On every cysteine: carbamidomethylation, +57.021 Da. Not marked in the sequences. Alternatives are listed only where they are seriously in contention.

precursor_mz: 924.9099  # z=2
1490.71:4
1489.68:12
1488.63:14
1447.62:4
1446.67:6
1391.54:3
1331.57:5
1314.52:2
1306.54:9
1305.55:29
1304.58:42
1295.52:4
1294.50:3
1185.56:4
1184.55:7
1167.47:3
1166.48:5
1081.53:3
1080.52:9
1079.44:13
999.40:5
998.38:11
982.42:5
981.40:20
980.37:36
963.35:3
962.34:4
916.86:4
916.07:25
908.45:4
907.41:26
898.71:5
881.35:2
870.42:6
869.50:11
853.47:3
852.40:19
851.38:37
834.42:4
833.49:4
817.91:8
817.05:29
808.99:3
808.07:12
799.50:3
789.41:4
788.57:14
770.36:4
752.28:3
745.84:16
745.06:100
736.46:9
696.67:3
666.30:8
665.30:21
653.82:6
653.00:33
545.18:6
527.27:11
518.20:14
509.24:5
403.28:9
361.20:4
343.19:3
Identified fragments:
343.19 → b4-18
361.20 → b4
403.28 → y3
518.20 → y4
527.27 → b6-18
545.18 → b6
653.00 → y10^2+
665.30 → y5
666.30 → y5 isotope
745.06 → y12^2+
752.28 → b8-18
770.36 → b8
788.57 → y13^2+
808.07 → y14-18^2+
817.05 → y14^2+
834.42 → y6-17
851.38 → y6
869.50 → b9
870.42 → b9 isotope
881.35 → y15^2+
916.07 → parent-18^2+
962.34 → y7-18
980.37 → y7
998.38 → b10
999.40 → b10 isotope
1079.44 → y8
1080.52 → y8 isotope
1166.48 → b11-18
1184.55 → b11
1185.56 → b11 isotope
1304.58 → y10
1305.55 → y10 isotope
1314.52 → b12-17
1331.57 → b12
1391.54 → y11
1446.67 → b13
1447.62 → b13 isotope
1488.63 → y12
1489.68 → y12 isotope
Sequences that fit:
  SEGSPSPQVEWFDNNR (0.99)
Modifications: none; Error: -1.2 ppm; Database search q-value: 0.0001; Precursor neutral mass: 1847.805 Da; Residues the ladder does not order: P7-Q8, N14-R16

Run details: Taxonomy: Magallana gigas. Recorded for this sample: material: gill mitochondria; extract: phosphoprotein-enriched mitochondrial proteins. Protease for the digest: trypsin. Fragment m/z values are accurate only to about 0.5.